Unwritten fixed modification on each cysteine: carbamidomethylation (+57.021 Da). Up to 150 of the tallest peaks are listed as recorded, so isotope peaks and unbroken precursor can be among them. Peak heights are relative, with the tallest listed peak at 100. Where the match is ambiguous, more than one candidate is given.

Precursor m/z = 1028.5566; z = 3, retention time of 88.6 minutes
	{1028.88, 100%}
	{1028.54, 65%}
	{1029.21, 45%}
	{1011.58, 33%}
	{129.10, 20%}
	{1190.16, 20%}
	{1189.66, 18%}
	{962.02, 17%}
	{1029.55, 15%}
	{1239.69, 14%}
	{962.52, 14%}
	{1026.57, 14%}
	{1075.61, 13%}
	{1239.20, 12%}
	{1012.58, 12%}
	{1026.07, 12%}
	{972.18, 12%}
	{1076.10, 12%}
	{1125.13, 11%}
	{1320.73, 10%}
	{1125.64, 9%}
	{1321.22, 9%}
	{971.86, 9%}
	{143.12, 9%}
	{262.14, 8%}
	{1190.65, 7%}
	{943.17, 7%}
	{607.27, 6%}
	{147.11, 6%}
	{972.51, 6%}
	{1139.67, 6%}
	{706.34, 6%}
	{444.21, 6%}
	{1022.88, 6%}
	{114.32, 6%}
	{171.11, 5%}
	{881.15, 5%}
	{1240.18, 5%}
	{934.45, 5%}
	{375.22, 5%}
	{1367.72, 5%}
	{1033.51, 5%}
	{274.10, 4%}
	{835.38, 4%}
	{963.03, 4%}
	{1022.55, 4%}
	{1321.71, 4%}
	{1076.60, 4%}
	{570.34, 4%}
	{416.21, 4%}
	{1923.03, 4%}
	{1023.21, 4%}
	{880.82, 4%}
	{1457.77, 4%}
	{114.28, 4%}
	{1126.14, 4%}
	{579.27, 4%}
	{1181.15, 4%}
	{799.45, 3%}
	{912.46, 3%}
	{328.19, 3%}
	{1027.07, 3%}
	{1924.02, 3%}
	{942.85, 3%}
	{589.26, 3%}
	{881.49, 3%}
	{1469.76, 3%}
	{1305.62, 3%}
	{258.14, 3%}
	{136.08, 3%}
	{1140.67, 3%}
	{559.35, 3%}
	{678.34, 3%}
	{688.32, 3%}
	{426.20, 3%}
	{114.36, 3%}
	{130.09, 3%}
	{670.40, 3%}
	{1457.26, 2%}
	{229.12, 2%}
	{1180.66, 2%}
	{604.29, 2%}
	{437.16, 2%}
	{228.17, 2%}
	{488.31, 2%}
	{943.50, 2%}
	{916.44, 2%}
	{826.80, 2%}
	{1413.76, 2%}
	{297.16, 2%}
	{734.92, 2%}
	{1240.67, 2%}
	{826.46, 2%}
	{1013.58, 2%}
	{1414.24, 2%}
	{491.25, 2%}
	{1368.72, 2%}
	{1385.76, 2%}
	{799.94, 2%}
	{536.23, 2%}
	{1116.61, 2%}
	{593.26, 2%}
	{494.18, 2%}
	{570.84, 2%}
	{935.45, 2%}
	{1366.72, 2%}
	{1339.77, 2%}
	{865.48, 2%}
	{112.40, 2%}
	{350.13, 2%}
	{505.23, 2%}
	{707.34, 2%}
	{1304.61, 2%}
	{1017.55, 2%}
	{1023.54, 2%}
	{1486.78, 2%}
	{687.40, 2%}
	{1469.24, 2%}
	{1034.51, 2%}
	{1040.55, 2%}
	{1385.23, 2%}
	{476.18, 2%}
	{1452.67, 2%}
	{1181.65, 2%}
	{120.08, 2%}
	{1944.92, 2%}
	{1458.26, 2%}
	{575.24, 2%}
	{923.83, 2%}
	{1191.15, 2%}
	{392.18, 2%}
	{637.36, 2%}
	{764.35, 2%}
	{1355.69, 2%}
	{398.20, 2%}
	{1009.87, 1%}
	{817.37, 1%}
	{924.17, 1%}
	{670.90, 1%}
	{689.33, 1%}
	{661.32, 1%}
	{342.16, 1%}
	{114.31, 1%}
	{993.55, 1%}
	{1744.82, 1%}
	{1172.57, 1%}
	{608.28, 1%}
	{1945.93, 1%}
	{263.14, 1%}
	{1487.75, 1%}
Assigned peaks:
y1 +K 147.11
y2 +D 262.14
y3 +L 375.22
y4 +L 488.31
y5 +A 559.35
y6 +Q 687.40
y9 +PNL 1011.58
y10 +K 1139.67
y10^2+ 570.34
y12 +SL 1339.77
y12^2+ 670.40
y13^2+ +E 734.92
y17 1923.03
y17^2+ 962.02
y18^2+ +K 1026.07
y19^2+ +V 1075.61
y20^2+ +V 1125.13
y21^2+ +E 1189.66
y22^2+ +V 1239.20
y23^2+ +Y 1320.73
y24^2+ +E 1385.23
y25^2+ +G 1413.76
y26^2+ +S 1457.26
y26^3+ 971.86
b2 +GL 171.11
b3 +S 258.14
b5 +GE 444.21
b6 +Y 607.27
b7 +V 706.34
b8 +E 835.38
b9 +V 934.45
b10 +V 1033.51
b14 1486.78
b17^2+ +EES 916.44
y1-H2O 129.10
y1-NH3 130.09
y18-NH3^2+ 1017.55
y20-NH3^2+ 1116.61
y21-H2O^2+ 1180.66
y21-NH3^2+ 1181.15
b4-H2O 297.16
b5-H2O 426.20
b6-H2O 589.26
b7-H2O 688.32
b8-H2O 817.37
b14-NH3 1469.76
a2 143.12
a5 416.21
a6 579.27
a7 678.34
precursor-H2O^3+ 1022.55
internal VK 228.17
internal VE 229.12
internal YV 263.14
internal SGE 274.10
internal VEV 328.19
internal GEY 350.13
internal EYV 392.18
internal SGEY 437.16
internal YVEV 491.25
immonium Y 136.08
y10^2+ isotope 570.84
b6 isotope 608.28
b7-H2O isotope 689.33
b7 isotope 707.34
b9 isotope 935.45
y17^2+ isotope 962.52
y17^2+ 2nd isotope 963.03
y26^3+ isotope 972.18
y26^3+ 2nd isotope 972.51
y9 isotope 1012.58
y9 2nd isotope 1013.58
precursor-H2O^3+ isotope 1022.88
precursor-H2O^3+ 2nd isotope 1023.21
precursor-H2O^3+ 3rd isotope 1023.54
y18^2+ isotope 1026.57
y18^2+ 2nd isotope 1027.07
b10 isotope 1034.51
y19^2+ isotope 1076.10
y19^2+ 2nd isotope 1076.60
y20^2+ isotope 1125.64
y20^2+ 2nd isotope 1126.14
y10 isotope 1140.67
y21-NH3^2+ isotope 1181.65
y21^2+ isotope 1190.16
y21^2+ 2nd isotope 1190.65
y21^2+ 3rd isotope 1191.15
y23^2+ isotope 1321.22
y23^2+ 2nd isotope 1321.71
y26^2+ isotope 1457.77
y26^2+ 2nd isotope 1458.26
Sequence: GLSGEYVEVVKPLDEESLKPNLQALLDK (confidence 99%)
Precursor mass error: +1.4 ppm
Share of listed intensity explained: 58%
Bonds covered: 22 of 27
Precursor neutral mass: 3082.648 Da
Order not fixed by the main ion series: G1-L2, P12-D14, P20-L22

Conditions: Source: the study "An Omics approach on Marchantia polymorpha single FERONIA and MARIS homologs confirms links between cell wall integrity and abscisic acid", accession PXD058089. The sample comes from Marchantia polymorpha. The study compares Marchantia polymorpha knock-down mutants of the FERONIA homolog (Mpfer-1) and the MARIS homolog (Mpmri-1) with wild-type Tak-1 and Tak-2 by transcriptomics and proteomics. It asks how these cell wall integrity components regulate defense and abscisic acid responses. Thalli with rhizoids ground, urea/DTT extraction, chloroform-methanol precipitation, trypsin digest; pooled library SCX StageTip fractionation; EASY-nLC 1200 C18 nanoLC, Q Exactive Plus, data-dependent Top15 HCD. Sample details: run type: fraction series; material: thallus with rhizoids; pooled conditions: Tak-1, Tak-2, Mpfer-1, Mpmri-1; extract: strong cation exchange fractionation; fraction: SCX fraction 8. The sample was digested using trypsin. The instrument in this experiment was Q Exactive Plus; ions were fragmented by HCD.